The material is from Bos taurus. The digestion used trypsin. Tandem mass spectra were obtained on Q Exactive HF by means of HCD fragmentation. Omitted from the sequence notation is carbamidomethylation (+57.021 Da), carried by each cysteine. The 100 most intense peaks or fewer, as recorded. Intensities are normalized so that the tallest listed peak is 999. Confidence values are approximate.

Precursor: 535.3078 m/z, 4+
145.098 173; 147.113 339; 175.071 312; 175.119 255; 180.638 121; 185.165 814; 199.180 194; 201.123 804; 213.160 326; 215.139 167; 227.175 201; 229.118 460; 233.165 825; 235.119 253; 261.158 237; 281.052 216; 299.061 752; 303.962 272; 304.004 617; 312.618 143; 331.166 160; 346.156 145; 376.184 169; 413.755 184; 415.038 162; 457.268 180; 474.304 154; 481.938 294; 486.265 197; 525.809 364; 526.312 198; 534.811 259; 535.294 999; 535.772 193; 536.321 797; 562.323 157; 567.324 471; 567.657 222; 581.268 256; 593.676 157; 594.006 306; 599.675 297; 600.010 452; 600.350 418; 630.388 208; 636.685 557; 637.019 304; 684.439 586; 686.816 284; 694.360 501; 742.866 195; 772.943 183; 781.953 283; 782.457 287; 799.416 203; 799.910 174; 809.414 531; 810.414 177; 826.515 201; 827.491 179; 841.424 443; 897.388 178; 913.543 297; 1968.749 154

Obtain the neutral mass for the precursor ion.
2137.202 Da, the result of (m/z minus 1.00728) times 4.

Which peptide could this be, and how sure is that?
LVEPHSQALLHTQPIVSIR (0.99)

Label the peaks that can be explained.
175.119,y1
185.165,a2
213.160,b2
474.304,y4
525.809,y9 2+
526.312,y9 2+ iso1
567.324,y15 3+
567.657,y15 3+ iso1
599.675,y16 3+
600.010,y16 3+ iso1
600.350,y16 3+ iso2
684.439,y6
772.943,y14-H2O 2+
781.953,y14 2+
782.457,y14 2+ iso1
913.543,y8

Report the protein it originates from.
Amyloid beta protein binding family B member 1 (APBB1, A0A3Q1MU04), residues 525 to 543.

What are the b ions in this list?
b2.